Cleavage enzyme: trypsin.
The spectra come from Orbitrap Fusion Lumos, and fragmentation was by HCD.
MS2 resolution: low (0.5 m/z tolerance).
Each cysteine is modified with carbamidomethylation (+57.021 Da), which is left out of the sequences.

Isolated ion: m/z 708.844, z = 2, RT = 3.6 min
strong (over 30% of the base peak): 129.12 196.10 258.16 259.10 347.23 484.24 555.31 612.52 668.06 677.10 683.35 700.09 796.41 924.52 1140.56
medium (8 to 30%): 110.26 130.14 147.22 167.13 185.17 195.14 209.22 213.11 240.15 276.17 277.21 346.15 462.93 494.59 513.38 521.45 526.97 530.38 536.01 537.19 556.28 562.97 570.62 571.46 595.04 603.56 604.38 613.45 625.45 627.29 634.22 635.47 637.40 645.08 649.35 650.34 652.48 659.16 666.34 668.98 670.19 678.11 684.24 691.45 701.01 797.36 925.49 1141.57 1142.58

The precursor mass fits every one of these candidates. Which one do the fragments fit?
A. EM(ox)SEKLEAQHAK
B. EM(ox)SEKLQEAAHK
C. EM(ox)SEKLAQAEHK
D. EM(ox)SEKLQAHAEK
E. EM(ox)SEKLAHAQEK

(D)
Totals of matched b and y ions: 10 for A, 11 for B, 12 for C, 16 for D and 14 for E.

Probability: 99%
Peak assignments: 129.12 y1-18 | 147.22 y1 | 258.16 y2-18 | 276.17 y2 | 346.15 b3-18 | 347.23 y3 | 462.93 y8^2 | 484.24 y4 | 555.31 y5 | 556.28 y5+i | 666.34 y6-17 | 683.35 y6 | 684.24 y6+i | 700.09 precursor-18^2 | 796.41 y7 | 797.36 y7+i | 924.52 y8 | 925.49 y8+i | 1140.56 y10